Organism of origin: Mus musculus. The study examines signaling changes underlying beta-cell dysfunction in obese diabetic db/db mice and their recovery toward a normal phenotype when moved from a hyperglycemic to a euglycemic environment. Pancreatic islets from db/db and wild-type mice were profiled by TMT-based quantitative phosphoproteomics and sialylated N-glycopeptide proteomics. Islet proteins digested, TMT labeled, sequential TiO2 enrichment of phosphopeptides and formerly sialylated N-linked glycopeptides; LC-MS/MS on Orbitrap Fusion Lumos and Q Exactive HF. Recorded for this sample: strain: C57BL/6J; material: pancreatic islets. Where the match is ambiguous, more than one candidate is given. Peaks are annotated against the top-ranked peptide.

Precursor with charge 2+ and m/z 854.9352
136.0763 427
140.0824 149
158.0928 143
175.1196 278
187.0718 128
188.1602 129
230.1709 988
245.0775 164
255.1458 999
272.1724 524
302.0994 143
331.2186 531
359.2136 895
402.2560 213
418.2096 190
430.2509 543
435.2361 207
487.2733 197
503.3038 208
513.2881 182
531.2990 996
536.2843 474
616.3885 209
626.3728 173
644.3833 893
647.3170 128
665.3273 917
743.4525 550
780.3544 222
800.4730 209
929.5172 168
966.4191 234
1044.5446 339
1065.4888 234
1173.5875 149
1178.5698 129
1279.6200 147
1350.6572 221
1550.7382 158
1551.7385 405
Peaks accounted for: {"y1 +R": 175.1196, "y2 +P": 272.1724, "y3 +Y": 435.2361, "y4 +T": 536.2843, "y5 +E": 665.3273, "y6 +N[Deamidated]": 780.3544, "y8 +GE": 966.4191, "y9 +V": 1065.4888, "y10 +I": 1178.5698, "y11 +T": 1279.6200, "y12 +A": 1350.6572, "b1 +[TMT6plex]-E": 359.2136, "b2 +A": 430.2509, "b3 +T": 531.2990, "b4 +I": 644.3833, "b5 +V": 743.4525, "b6 +G": 800.4730, "b7 +E": 929.5172, "b8 +N[Deamidated]": 1044.5446, "b9 +E": 1173.5875, "y1-NH3": 158.0928, "y2-NH3": 255.1458, "y3-NH3": 418.2096, "y5-H2O": 647.3170, "b3-H2O": 513.2881, "b4-H2O": 626.3728, "a1": 331.2186, "a2": 402.2560, "a3": 503.3038, "a4": 616.3885, "internal GE": 187.0718, "internal EN[Deamidated]": 245.0775, "internal GEN[Deamidated]": 302.0994, "Y immonium": 136.0763, "whole tag": 230.1709}
Interpretation: [TMT6plex]-EATIVGEN[Deamidated]ETYPR, probability 99%
Modified residues: a TMT 6/10/11-plex tag on the N-terminus and deamidation on N8 | Elemental formula: C71[13C]4H118N17[15N]O27 | Calculated monoisotopic mass: 1707.8518 Da | Error: +2.3 ppm | Intensity explained: 93% | Protein match: Protein sel-1 homolog 1 (Sel1l, Q9Z2G6) | Taxon: Mus musculus | Observed mass: 1707.856 Da | Residues whose order the peaks leave open: none